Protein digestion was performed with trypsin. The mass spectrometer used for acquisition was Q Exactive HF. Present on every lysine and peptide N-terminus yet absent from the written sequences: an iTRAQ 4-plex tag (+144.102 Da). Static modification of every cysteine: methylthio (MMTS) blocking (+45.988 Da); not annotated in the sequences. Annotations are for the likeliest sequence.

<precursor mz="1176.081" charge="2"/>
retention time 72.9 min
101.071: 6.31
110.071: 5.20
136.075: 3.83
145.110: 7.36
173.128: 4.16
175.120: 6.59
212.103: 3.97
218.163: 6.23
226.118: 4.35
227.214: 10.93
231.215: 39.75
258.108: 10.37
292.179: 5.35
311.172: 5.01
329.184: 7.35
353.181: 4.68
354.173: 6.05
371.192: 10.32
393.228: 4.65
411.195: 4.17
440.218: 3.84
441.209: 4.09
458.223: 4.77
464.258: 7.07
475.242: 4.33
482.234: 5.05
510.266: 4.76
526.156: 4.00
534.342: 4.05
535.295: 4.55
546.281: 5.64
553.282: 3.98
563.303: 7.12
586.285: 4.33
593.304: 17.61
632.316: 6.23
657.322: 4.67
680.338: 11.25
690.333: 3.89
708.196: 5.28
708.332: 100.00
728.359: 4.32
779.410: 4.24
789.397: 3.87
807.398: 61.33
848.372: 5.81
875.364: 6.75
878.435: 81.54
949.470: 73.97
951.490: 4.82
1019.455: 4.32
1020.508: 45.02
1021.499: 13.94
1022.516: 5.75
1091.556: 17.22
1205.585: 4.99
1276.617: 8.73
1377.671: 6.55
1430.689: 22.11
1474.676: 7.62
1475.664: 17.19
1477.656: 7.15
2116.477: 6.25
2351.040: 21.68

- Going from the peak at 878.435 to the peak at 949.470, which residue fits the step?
  Measured gap 71.035 versus residue mass 71.037: a match to alanine (A).

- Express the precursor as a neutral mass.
  2350.147 Da [(m/z − 1.00728) × 2].

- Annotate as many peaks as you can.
  101.071 is immonium Q, 145.110 is cleaved tag, 258.108 is QE internal, 292.179 is b1, 353.181 is LQE-H2O internal, 371.192 is LQE internal, 393.228 is b2, 458.223 is SLQE internal, 464.258 is b3, 593.304 is b4, 680.338 is a5, 708.332 is b5, 789.397 is b6-H2O, 807.398 is b6, 878.435 is b7, 949.470 is b8, 1020.508 is b9, 1091.556 is b10, 1205.585 is b12, 1276.617 is b13, 1377.671 is b14, 1430.689 is b15-H2O

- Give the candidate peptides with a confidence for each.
  FTAEDVAAAAGGATAAGASLQEID
Match confidence: 99%
Alternatives: none in contention

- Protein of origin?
  KOW domain-containing protein (TRITD_3Bv1G058690, A0A9R1QC79, Triticum turgidum), residues 134 to 157.

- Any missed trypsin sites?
  No missed cleavages.

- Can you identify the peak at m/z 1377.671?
  mz=1377.671; ion=b14; description=the first 14 residues (FTAEDVAAAAGGAT), charge 1+

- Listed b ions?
  b1, b2, b3, b4, b5, b6, b7, b8, b9, b10, b12, b13 and b14.